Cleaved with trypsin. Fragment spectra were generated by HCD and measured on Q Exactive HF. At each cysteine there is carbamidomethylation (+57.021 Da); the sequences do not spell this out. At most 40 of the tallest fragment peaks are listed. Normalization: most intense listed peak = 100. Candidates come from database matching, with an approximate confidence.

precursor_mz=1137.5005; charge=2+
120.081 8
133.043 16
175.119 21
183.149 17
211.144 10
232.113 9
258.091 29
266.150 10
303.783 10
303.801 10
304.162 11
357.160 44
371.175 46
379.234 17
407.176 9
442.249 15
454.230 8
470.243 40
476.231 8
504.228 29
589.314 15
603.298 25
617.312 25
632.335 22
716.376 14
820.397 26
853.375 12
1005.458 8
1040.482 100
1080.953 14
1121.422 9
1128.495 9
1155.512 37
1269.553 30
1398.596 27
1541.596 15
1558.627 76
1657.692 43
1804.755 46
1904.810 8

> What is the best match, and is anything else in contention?
LPCVFVCENN(+0.98)GYGMGTAVER
Chance of being right: 0.99
Close rivals: none found

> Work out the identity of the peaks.
175.119 y1 | 304.162 y2 | 632.335 y6 | 820.397 y8 | 1040.482 y10 | 1155.512 y11 | 1269.553 y12 | 1398.596 y13 | 1558.627 y14 | 1657.692 y15 | 1804.755 y16 | 1080.953 y19 2+ | 211.144 b2 | 371.175 b3 | 470.243 b4 | 617.312 b5 | 716.376 b6 | 1005.458 b8 | 1541.596 y14-NH3 | 183.149 a2 | 442.249 a4 | 589.314 a5 | 1128.495 precursor-H2O 2+ | 258.091 int PC | 357.160 int PCV | 407.176 int CVF | 504.228 int PCVF | 603.298 int PCVFV | 120.081 imm. F | 133.043 imm. C(cam)

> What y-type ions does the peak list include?
y1, y2, y6, y8, y10, y11, y12, y13, y14, y15, y16 and y19.

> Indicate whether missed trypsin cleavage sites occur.
It has none.

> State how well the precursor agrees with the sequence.
The m/z should be 1137.5030 in theory, so the error is -2.2 ppm.